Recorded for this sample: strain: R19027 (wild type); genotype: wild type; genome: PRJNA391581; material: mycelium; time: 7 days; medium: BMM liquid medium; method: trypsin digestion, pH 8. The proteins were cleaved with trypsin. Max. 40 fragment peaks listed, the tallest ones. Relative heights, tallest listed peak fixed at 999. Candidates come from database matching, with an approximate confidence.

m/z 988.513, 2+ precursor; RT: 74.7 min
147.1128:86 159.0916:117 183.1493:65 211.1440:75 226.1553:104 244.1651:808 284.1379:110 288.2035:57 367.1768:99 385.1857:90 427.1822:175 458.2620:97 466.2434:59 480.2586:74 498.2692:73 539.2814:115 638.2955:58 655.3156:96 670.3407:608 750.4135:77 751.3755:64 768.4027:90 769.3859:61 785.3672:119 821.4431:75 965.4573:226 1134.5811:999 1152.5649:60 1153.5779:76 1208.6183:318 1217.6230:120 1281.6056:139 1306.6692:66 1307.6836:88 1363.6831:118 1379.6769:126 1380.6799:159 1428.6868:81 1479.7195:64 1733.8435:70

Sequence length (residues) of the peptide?
The peptide is 18 residues long.

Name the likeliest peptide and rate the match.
{"IPWTVGNPVNIDPN[Deamidated]VDPK": "firm"}

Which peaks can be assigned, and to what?
244.1651 → y2
670.3407 → y6
1208.6183 → y11
427.1822 → int DPN[Deamidated]V
1380.6799 → y13+i
1379.6769 → y13
785.3672 → y7
159.0916 → Imm-W
539.2814 → int PVNID
284.1379 → int PW
226.1553 → y2-H2O
367.1768 → int PWT-H2O
458.2620 → y4
655.3156 → int PWTVGN
385.1857 → int PWT
768.4027 → b7
1307.6836 → b12+i
147.1128 → y1
211.1440 → b2
480.2586 → b4-H2O
498.2692 → b4
1306.6692 → b12
183.1493 → a2
751.3755 → b7-NH3

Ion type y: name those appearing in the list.
y1, y2, y4, y6, y7, y11 and y13.

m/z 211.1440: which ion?
The peak at m/z 211.1440 is b2: the first 2 residues (IP), charge 1+.